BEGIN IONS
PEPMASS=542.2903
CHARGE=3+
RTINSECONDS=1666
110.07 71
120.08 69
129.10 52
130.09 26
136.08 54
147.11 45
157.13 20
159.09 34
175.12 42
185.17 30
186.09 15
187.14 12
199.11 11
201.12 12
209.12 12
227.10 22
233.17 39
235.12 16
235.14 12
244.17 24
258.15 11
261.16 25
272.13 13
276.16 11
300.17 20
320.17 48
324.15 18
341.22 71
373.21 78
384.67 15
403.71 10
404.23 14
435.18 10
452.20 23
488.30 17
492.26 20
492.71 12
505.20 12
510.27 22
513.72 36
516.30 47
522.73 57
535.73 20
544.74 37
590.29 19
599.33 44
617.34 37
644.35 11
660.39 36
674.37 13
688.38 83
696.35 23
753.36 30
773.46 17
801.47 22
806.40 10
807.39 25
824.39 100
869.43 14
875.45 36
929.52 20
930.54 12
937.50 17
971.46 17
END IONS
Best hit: RYPVTALQWHPEK (99%)
Mods: none
Elemental formula: C76H113N21O19
Calculated monoisotopic mass: 1623.8522 Da
Intensity explained: 54%
Bonds covered: 11 of 12
Measured neutral mass: 1623.849 Da
Residues the ladder does not order: R1-Y2
Peak annotations: imm(H) = 110.07, y1-18 = 129.10, y1-17 = 130.09, imm(Y) = 136.08, y1 = 147.11, imm(W) = 159.09, internal-PE-28 = 199.11, internal-VT = 201.12, b3^2 = 209.12, internal-PE = 227.10, y2-18 = 258.15, y2 = 276.16, b5-18^2 = 300.17, b2 = 320.17, internal-WH = 324.15, y3 = 373.21, y6-18^2 = 403.71, internal-QWH = 452.20, a4 = 488.30, y4-18 = 492.26, y4 = 510.27, b4 = 516.30, b5-18 = 599.33, b5 = 617.34, y11-18^2 = 644.35, a6 = 660.39, b6 = 688.38, y5 = 696.35, b7 = 801.47, y6-18 = 806.40, y6-17 = 807.39, b8 = 929.52, y7 = 937.50

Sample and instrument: The digest was prepared with trypsin. Acquired with HCD fragmentation.